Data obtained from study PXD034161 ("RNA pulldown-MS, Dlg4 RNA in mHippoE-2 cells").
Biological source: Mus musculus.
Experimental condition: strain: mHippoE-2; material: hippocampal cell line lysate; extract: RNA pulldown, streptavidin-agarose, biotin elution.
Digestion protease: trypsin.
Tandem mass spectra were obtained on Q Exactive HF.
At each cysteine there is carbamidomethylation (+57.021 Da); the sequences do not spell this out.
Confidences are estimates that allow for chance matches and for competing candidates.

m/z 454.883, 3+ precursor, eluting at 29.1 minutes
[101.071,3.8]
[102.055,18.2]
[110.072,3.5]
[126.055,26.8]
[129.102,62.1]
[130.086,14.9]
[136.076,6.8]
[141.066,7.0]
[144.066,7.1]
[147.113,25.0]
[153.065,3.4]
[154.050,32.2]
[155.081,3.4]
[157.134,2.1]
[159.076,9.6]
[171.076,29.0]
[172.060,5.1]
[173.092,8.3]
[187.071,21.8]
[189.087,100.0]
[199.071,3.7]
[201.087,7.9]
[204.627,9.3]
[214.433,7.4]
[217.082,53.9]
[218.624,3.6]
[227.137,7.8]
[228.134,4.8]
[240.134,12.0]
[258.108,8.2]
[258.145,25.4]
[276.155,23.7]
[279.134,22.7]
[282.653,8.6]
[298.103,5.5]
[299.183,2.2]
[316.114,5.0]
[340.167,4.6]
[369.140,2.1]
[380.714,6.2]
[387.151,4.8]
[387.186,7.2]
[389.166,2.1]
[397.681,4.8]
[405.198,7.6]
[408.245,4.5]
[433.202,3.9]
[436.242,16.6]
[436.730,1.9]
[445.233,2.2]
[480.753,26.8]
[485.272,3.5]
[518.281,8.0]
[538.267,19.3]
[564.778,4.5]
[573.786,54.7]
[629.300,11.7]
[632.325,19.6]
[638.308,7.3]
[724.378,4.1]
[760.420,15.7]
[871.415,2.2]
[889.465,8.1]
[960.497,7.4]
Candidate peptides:
1. SEADAEKNLEEK (prob. 0.99)
Mods: none
Elemental formula: C55H91N15O25
Intensity explained: 71%
Bond coverage: 11 of 11
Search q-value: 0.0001
Measured neutral mass: 1361.627 Da
Fragment annotation:
[101.071,3.8] = unassigned
[102.055,18.2] = immonium E
[110.072,3.5] = unassigned
[126.055,26.8] = unassigned
[129.102,62.1] = y1-H2O
[130.086,14.9] = y1-NH3
[136.076,6.8] = unassigned
[141.066,7.0] = unassigned
[144.066,7.1] = unassigned
[147.113,25.0] = y1
[153.065,3.4] = unassigned
[154.050,32.2] = unassigned
[155.081,3.4] = unassigned
[157.134,2.1] = unassigned
[159.076,9.6] = internal AD-CO
[171.076,29.0] = unassigned
[172.060,5.1] = unassigned
[173.092,8.3] = internal EA-CO
[187.071,21.8] = internal AD
[189.087,100.0] = a2
[199.071,3.7] = b2-H2O
[201.087,7.9] = internal EA
[204.627,9.3] = unassigned
[214.433,7.4] = unassigned
[217.082,53.9] = b2
[218.624,3.6] = unassigned
[227.137,7.8] = unassigned
[228.134,4.8] = internal NL
[240.134,12.0] = unassigned
[258.108,8.2] = internal ADA
[258.145,25.4] = y2-H2O
[276.155,23.7] = y2
[279.134,22.7] = unassigned
[282.653,8.6] = unassigned
[298.103,5.5] = internal EAD-H2O
[299.183,2.2] = unassigned
[316.114,5.0] = internal EAD
[340.167,4.6] = unassigned
[369.140,2.1] = unassigned
[380.714,6.2] = y6(2+)
[387.151,4.8] = internal EADA
[387.186,7.2] = y3-H2O
[389.166,2.1] = unassigned
[397.681,4.8] = unassigned
[405.198,7.6] = y3
[408.245,4.5] = unassigned
[433.202,3.9] = unassigned
[436.242,16.6] = unassigned
[436.730,1.9] = unassigned
[445.233,2.2] = y7(2+)
[480.753,26.8] = y8(2+)
[485.272,3.5] = internal EKNL
[518.281,8.0] = y4
[538.267,19.3] = y9(2+)
[564.778,4.5] = y10-H2O(2+)
[573.786,54.7] = y10(2+)
[629.300,11.7] = y11-H2O(2+)
[632.325,19.6] = y5
[638.308,7.3] = y11(2+)
[724.378,4.1] = unassigned
[760.420,15.7] = y6
[871.415,2.2] = unassigned
[889.465,8.1] = y7
[960.497,7.4] = y8